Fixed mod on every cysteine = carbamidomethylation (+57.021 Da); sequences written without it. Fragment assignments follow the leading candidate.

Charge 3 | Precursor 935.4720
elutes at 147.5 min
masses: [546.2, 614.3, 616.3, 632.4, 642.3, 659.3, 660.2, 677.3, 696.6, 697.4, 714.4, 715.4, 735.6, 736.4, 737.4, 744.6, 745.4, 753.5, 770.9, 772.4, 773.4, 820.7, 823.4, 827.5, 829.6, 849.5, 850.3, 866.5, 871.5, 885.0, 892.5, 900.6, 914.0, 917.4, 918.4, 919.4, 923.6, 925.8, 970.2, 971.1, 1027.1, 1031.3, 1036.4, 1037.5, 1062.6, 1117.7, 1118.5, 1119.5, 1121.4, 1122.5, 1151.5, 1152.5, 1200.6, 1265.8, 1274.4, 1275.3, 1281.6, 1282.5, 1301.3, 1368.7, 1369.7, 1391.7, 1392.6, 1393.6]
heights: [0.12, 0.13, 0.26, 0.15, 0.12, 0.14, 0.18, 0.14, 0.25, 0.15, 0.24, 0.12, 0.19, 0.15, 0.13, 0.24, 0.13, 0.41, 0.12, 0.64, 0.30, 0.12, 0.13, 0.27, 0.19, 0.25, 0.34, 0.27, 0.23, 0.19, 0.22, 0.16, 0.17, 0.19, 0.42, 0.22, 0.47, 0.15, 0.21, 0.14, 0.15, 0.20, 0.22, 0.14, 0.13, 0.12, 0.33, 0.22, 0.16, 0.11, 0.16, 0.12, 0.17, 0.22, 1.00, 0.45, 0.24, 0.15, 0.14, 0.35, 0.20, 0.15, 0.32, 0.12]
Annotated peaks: y24^2 = 1274.4; y7 = 772.4; b9 = 923.6; b7 or b15-18^2 = 753.5; y10 = 1118.5; y7 13C = 773.4; y15^2 = 827.5; b8 = 866.5; y5 = 616.3; y11 = 1281.6; y8 = 871.5; y10 13C = 1119.5; y18^2 = 970.2; y16^2 = 885.0; b11 = 1151.5; b7-17 = 736.4; y11 13C = 1282.5; b24^2 = 1301.3; y6 = 715.4; b11 13C = 1152.5; y14^2 = 770.9
Leading candidate: [+42.0106]-SKPAQQAIGIDLGTTYSCVGVFQHGK - very strong, 99%
Modifications: acetylation on the N-terminus | Chemical formula: C123H194N34O39S | Theoretical neutral mass: 2803.3963 Da | Share of listed intensity explained: 42% | Bonds covered: 13 of 25 | Order not fixed by the main ion series: S1-K2, P3-I8, G13-T15, S17-C18, F22-H24, G25-K26

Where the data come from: The sample under study is from Magallana gigas. Experimental condition: material: gill mitochondria; extract: phosphoprotein-enriched mitochondrial proteins. The enzyme used for digestion was trypsin. Method used for fragmentation: CID. Fragment masses are of low resolution, good to about 0.5 m/z.